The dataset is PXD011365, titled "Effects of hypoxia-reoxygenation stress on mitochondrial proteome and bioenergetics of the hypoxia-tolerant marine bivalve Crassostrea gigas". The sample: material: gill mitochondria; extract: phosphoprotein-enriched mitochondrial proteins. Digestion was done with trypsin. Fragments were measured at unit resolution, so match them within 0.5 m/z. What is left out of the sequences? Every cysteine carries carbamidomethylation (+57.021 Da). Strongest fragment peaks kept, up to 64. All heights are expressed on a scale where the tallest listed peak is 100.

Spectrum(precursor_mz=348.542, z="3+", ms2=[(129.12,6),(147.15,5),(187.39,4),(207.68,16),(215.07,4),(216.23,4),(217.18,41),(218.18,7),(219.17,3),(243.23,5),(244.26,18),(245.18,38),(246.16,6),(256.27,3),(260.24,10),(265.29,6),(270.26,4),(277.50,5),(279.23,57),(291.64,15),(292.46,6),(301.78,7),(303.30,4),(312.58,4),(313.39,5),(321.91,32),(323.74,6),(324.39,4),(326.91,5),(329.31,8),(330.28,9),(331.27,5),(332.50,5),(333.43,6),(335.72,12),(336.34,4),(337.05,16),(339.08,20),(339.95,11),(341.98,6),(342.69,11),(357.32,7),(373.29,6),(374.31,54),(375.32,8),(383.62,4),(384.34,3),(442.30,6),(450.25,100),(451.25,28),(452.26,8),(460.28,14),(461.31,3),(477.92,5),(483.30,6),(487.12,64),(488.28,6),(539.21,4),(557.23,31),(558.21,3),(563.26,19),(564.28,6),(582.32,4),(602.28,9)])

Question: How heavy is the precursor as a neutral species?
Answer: 1042.604 Da; that is (m/z − 1.00728) times 3.

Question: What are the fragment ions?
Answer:
* 147.15 = y1 +K
* 260.24 = y2 +L
* 374.31 = y3 +N
* 244.26 = y4^2+ +I
* 602.28 = y5 +D
* 329.31 = b3 +AKE
* 442.30 = b4 +L
* 557.23 = b5 +D
* 279.23 = b5^2+
* 335.72 = b6^2+ +I
* 487.12 = y8^2+ or y4
* 342.69 = precursor-H2O^3+
* 375.32 = y3 M+1
* 558.21 = b5 M+1

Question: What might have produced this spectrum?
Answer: AKELDINLK, 99%

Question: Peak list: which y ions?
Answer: y1, y2, y3, y4 and y5.